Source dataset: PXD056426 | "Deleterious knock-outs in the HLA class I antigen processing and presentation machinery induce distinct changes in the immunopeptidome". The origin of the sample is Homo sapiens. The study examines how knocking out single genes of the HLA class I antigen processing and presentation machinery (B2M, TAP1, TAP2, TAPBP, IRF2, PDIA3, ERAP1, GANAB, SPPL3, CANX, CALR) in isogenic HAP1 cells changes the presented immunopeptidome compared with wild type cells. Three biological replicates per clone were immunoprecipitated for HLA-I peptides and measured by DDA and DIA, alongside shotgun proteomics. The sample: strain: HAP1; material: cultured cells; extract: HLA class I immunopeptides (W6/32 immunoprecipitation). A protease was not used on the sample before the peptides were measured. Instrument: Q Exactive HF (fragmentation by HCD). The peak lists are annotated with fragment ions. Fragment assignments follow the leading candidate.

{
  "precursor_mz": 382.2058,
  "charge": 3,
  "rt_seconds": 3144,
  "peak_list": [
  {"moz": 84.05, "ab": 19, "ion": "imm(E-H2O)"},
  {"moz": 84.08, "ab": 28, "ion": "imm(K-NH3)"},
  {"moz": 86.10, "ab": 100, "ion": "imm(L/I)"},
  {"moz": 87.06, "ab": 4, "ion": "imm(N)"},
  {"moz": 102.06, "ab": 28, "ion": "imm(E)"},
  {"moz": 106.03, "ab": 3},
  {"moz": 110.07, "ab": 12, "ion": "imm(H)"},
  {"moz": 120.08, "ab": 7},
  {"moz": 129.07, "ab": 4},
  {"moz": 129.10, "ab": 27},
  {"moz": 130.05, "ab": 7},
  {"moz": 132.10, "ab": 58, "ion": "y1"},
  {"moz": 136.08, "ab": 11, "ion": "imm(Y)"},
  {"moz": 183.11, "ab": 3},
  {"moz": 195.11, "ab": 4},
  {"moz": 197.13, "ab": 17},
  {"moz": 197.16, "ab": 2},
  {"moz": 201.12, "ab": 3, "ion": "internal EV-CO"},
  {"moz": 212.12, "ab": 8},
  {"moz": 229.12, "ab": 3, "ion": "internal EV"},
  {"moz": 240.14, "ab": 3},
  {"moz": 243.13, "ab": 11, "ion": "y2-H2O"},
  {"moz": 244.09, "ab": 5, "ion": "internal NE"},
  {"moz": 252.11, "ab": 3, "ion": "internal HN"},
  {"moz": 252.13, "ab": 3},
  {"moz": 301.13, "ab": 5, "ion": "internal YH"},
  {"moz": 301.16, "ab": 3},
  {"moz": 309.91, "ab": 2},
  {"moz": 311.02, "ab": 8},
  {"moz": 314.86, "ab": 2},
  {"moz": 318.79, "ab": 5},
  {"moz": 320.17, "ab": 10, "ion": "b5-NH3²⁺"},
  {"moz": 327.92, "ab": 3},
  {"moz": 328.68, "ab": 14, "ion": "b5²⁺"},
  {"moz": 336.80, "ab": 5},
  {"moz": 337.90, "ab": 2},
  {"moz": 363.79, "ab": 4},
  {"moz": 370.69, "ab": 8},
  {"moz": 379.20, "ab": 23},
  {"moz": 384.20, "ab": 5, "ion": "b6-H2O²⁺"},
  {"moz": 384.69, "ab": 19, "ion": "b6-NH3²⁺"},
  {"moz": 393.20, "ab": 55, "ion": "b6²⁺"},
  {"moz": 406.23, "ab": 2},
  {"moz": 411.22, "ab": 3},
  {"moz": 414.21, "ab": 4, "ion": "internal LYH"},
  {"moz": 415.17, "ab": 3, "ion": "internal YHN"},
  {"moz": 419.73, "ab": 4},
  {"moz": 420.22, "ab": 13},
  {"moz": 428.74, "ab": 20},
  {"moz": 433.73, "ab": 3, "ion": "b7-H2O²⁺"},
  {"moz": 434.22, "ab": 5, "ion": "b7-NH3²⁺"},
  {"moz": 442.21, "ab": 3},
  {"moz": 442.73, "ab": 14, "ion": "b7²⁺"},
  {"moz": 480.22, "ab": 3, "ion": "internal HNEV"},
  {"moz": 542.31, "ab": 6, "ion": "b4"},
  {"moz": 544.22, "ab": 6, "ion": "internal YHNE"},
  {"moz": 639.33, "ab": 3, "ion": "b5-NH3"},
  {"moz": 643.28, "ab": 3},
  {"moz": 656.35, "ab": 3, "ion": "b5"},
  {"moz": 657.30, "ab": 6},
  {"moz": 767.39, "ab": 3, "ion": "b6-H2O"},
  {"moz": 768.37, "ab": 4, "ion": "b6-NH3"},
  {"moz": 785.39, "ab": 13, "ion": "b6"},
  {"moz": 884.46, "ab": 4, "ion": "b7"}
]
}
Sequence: KLYHNEVEI
Confidence: 99%
Could also be: none
Modified residues: none
Elemental formula: C52H81N13O16
Monoisotopic mass: 1143.5924 Da
Bonds covered: 5 of 8
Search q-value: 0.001
Measured neutral mass: 1143.596 Da